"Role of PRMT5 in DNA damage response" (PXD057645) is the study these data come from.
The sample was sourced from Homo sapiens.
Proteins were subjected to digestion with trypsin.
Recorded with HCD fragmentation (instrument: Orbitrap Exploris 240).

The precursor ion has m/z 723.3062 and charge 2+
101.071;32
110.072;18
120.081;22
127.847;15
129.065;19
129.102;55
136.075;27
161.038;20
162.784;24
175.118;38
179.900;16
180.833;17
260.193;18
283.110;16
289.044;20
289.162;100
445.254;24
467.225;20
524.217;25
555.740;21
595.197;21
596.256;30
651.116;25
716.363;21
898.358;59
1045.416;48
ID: SGQGAFGNMC[Trioxidation]RGGR [40%]; alternatively other [60%]
Precursor neutral mass: 1444.598 Da
Matched peaks: y(1) +R at 175.118; y(3) +GG at 289.162; y(4) +R at 445.254; y(5) +C[Trioxidation] at 596.256; y(8) +GNM at 898.358; y(9) +F at 1045.416; int(GA) at 129.065; Imm-Q at 101.071; Imm-F at 120.081